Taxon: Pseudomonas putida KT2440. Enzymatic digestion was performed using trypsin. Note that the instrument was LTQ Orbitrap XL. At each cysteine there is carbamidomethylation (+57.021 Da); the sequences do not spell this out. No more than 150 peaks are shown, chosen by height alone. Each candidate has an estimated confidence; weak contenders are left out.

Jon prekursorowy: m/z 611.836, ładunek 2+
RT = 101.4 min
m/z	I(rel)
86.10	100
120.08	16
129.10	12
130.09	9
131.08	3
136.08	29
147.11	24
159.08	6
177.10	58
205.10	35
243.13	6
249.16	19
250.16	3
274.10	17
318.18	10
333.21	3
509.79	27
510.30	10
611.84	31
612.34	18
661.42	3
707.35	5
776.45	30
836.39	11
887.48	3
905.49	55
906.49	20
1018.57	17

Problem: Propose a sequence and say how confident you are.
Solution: GFIEDSKLSVK
Reliability: 99%

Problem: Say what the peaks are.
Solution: 147.11 y(1)+ +K | 333.21 y(3)+ +SV | 661.42 y(6)+ +SKL | 776.45 y(7)+ +D | 905.49 y(8)+ +E | 1018.57 y(9)+ +I | 509.79 y(9)++ | 205.10 b(2)+ +GF | 318.18 b(3)+ +I | 129.10 y(1)-H2O+ | 130.09 y(1)-NH3+ | 887.48 y(8)-H2O+ | 177.10 a(2)+ | 611.84 precursor++ | 243.13 int. IE | 86.10 imm(L/I) | 120.08 imm(F) | 510.30 y(9)++ isotope | 612.34 precursor++ isotope | 906.49 y(8)+ isotope

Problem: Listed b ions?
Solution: b2 and b3.

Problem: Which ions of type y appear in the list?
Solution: y1, y3, y6, y7, y8 and y9.

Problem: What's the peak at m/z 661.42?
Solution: m/z 661.42 is y(6)+: the last 6 residues (SKLSVK), charge 1+.